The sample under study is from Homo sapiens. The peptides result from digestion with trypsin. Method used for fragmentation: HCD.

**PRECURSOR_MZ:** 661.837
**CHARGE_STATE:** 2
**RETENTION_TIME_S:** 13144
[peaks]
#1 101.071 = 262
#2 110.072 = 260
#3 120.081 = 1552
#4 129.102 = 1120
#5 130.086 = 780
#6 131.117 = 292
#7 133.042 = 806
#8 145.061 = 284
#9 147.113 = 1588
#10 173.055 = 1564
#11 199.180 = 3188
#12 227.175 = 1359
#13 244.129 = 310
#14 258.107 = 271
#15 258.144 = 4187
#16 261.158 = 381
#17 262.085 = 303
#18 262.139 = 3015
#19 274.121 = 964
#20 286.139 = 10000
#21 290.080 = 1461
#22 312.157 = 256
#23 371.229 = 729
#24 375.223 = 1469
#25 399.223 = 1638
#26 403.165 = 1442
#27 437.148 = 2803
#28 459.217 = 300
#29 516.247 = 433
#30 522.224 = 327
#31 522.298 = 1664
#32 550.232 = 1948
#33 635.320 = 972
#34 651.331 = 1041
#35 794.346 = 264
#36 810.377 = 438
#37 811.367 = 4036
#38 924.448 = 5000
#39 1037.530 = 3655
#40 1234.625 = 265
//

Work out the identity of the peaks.
147.11 = y1, 262.14 = y2, 375.22 = y3, 651.33 = y5, 811.37 = y6, 924.45 = y7, 1037.53 = y8, 173.06 = b2, 286.14 = b3, 399.22 = b4, 129.10 = y1-H2O, 130.09 = y1-NH3, 244.13 = y2-H2O, 145.06 = a2, 258.14 = a3, 371.23 = a4, 199.18 = II-CO internal, 227.18 = II internal, 261.16 = FI internal, 262.09 = C[+57.0215]E-CO internal, 274.12 = LC[+57.0215] internal, 290.08 = C[+57.0215]E internal, 403.17 = LC[+57.0215]E internal, 437.15 = C[+57.0215]EF internal, 516.25 = ILC[+57.0215]E internal, 550.23 = LC[+57.0215]EF internal, 120.08 = immonium F, 133.04 = immonium C(cam)

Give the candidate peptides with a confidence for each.
1. DGIILC[+57.0215]EFIN[+0.9840]K, probability 99%

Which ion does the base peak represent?
m/z 286.139 is labelled b3, which refers to the first 3 residues (DGI), charge 1+.